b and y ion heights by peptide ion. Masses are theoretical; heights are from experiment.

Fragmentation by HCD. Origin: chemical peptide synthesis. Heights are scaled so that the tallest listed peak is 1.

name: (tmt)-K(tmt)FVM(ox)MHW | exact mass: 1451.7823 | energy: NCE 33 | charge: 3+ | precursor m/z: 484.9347
# Mass  Relative intensity  annotation
1111.641  0.01  b5
980.600  0.01  b4
833.565  0.03  b3
624.854  0.18  b6^2
587.428  0.01  b1
556.324  0.65  b5^2
490.804  1.00  b4^2
473.197  0.03  y3
417.286  0.56  b3^2
367.752  0.12  b2^2
342.156  0.26  y2
294.218  0.05  b1^2
205.097  0.29  y1

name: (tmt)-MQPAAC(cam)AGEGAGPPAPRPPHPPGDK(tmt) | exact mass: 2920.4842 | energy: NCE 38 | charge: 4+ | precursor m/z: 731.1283
# Mass  Relative intensity  annotation
1330.608  0.10  b12
1273.615  0.12  b24^2
1202.550  0.09  b10
1145.528  0.09  b9
1090.538  0.15  b20^2
1073.594  0.07  y8
1016.485  0.17  b8
982.021  0.12  y18^2
959.464  0.21  b7
953.510  0.06  y17^2
924.956  0.04  b17^2
888.989  0.39  y16^2
888.427  0.41  b6
879.489  0.09  y6
860.478  0.21  y15^2
824.960  0.71  y14^2
796.449  0.76  y13^2
747.923  0.93  y12^2
742.430  0.57  y5
728.396  0.80  b5
699.396  0.13  y11^2
663.878  0.30  y10^2
657.359  0.47  b4
645.377  0.55  y4
586.322  0.07  b3
550.309  0.06  y14^3
548.324  0.21  y3
537.301  0.06  y8^2
531.302  0.30  y13^3
498.951  0.14  y12^3
491.303  0.04  y2
489.269  0.98  b2
440.248  0.03  y6^2
376.276  0.57  y1
371.718  1.00  y5^2
361.211  0.23  b1
323.192  0.50  y4^2

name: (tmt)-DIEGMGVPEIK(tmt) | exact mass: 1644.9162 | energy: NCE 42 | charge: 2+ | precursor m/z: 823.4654
# Mass  Relative intensity  annotation
1188.650  0.02  y9
1157.571  0.03  b9
1059.607  0.03  y8
1002.586  0.01  y7
931.476  0.21  b7
871.545  0.04  y6
832.407  0.71  b6
814.524  0.03  y5
775.386  0.27  b5
715.455  0.76  y4
644.345  0.36  b4
618.402  0.05  y3
587.324  0.34  b3
489.360  0.33  y2
458.281  0.24  b2
376.276  0.46  y1
345.197  1.00  b1

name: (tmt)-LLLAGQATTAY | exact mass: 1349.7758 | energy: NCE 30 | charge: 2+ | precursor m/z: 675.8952
# Mass  Relative intensity  annotation
1098.672  0.04  b9
997.624  0.17  b8
896.577  0.49  b7
825.540  0.81  b6
697.481  0.31  b5
640.460  1.00  b4
569.422  0.60  b3
456.338  0.18  b2
455.214  0.03  y4
354.166  0.06  y3
343.254  0.06  b1
253.118  0.26  y2
182.081  0.28  y1

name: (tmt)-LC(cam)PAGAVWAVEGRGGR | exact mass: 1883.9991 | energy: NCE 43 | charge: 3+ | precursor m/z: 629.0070
# Mass  Relative intensity  annotation
1383.729  0.02  b11
1382.729  0.02  y14
1285.676  0.01  y13
1214.639  0.01  y12
1155.618  0.02  b9
1086.580  0.03  y10
1084.581  0.02  b8
987.512  0.09  y9
898.502  0.27  b7
855.951  0.02  b15^2
801.433  0.16  y8
799.433  0.64  b6
771.883  0.15  y15^2
730.395  0.10  y7
728.396  0.60  b5
691.868  0.21  y14^2
671.375  0.16  b4
631.327  0.08  y6
607.823  0.06  y12^2
600.338  0.02  b3
579.312  0.02  y11^2
543.794  0.08  y10^2
503.285  1.00  b2
502.284  0.21  y5
494.260  0.16  y9^2
445.263  0.02  y4
401.220  0.09  y8^2
365.701  0.08  y7^2
343.254  0.51  b1
316.167  0.04  y6^2
289.162  0.26  y3
251.646  0.34  y5^2
232.140  0.05  y2
223.135  0.01  y4^2
175.119  0.24  y1

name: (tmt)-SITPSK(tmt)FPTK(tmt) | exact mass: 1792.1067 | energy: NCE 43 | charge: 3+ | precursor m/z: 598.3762
# Mass  Relative intensity  annotation
1262.787  0.03  y7
1219.745  0.01  b7
1165.734  0.02  y6
1072.677  0.02  b6
738.963  0.03  y9^2
721.445  0.27  y4
715.419  0.05  b5
709.426  0.01  b9^2
682.421  0.11  y8^2
631.897  0.34  y7^2
610.376  0.15  b7^2
583.371  0.04  y6^2
574.376  1.00  y3
539.855  0.04  y5^2
536.842  0.25  b6^2
531.334  0.50  b3
477.323  0.16  y2
430.286  0.47  b2
376.276  0.40  y1
317.202  0.69  b1
287.692  0.02  y3^2

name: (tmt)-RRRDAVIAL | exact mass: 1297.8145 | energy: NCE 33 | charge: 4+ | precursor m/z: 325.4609
# Mass  Relative intensity  annotation
548.849  0.12  b7^2
542.372  0.02  b2
492.307  0.52  b6^2
442.772  0.44  b5^2
407.254  0.11  b4^2
389.914  0.03  b8^3
366.235  0.17  b7^3
349.740  0.18  b3^2
328.540  0.61  b6^3
295.517  1.00  b5^3
271.838  0.35  b4^3
271.690  0.11  b2^2
233.496  0.10  b3^3
203.139  0.05  y2
193.639  0.01  b1^2
132.102  0.42  y1